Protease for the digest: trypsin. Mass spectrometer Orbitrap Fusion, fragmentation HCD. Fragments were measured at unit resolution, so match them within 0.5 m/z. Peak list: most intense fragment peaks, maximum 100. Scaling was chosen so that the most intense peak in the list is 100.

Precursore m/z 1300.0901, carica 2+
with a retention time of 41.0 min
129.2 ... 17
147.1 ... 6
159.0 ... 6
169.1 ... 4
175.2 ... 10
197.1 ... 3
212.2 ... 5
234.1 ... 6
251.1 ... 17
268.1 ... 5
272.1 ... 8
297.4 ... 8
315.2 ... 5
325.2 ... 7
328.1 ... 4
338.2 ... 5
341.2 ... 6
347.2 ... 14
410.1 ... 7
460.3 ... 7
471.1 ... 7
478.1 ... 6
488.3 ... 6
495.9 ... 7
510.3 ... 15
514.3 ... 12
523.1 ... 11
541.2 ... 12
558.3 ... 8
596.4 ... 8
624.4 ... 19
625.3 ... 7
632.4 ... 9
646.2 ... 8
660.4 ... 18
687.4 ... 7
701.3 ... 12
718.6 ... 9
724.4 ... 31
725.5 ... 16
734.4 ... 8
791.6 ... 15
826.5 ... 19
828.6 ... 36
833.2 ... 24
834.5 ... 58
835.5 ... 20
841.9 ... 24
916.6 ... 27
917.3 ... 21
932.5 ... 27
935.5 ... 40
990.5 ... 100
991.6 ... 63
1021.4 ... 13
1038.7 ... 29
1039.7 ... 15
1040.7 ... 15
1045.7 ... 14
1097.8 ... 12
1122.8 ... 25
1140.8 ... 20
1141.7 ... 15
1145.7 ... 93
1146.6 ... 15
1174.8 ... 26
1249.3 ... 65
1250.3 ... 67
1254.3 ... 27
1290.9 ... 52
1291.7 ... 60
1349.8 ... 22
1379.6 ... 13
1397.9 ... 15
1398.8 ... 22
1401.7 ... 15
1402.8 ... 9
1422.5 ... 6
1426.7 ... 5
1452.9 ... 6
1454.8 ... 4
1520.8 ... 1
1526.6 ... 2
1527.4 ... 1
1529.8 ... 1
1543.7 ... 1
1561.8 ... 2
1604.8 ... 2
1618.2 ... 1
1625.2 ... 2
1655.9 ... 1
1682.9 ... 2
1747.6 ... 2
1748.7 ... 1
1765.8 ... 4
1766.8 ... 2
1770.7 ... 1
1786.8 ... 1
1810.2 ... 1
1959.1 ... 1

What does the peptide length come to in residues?
It has 23 residues.

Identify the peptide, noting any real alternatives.
IHSANHMDDNDGELDTPINYSLK
Certainty: 0.99

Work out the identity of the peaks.
y(1)-H2O 129.2 | y(1) 147.1 | b(2) 251.1 | b(3) 338.2 | y(3) 347.2 | y(4) 510.3 | y(5) 624.4 | y(5) iso1 625.3 | a(6) 632.4 | b(6) 660.4 | y(7) 834.5 | y(7) iso1 835.5 | y(8) 935.5 | b(9) 1021.4 | b(19)++ 1045.7 | y(10)-H2O 1145.7 | p-H2O++ 1290.9 | y(12) 1349.8 | y(14)-NH3 1561.8 | b(16) 1765.8 | b(16) iso1 1766.8

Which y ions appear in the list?
y1, y3, y4, y5, y7, y8 and y12.

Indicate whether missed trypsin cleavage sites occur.
The peptide contains none.